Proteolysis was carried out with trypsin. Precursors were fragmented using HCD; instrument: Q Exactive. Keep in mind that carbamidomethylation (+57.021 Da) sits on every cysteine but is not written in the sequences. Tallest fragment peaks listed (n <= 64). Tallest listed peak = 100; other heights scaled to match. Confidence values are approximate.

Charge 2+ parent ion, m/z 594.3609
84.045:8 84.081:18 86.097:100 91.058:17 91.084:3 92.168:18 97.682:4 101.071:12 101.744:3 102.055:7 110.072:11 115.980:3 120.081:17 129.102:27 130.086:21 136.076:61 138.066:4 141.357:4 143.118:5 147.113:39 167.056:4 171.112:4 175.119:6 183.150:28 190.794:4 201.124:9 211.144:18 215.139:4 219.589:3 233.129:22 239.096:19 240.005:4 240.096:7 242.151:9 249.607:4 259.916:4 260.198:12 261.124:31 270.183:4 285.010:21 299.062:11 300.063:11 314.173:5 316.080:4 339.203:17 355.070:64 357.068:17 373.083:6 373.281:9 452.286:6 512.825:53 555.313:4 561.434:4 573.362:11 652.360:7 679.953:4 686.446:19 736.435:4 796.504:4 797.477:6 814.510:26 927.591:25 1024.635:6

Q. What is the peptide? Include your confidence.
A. YPLQLAELLK
Estimated confidence: confident, 99%
Lower-ranked matches: none

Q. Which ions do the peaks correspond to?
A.
147.113	y1 +K
260.198	y2 +L
373.281	y3 +L
573.362	y5 +AE
686.446	y6 +L
814.510	y7 +Q
927.591	y8 +L
1024.635	y9 +P
512.825	y9++
261.124	b2 +YP
129.102	y1-H2O
130.086	y1-NH3
797.477	y7-NH3
233.129	a2
183.150	PL-CO internal
211.144	PL internal
242.151	LQ internal
314.173	LAE internal
339.203	PLQ internal
452.286	PLQL internal
84.045	imm. E-H2O
84.081	imm. K-NH3
86.097	imm. L/I
101.071	imm. Q
102.055	imm. E
136.076	imm. Y

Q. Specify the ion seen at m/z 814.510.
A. The peak at m/z 814.510 belongs to y7, i.e. the last 7 residues (QLAELLK), charge 1+.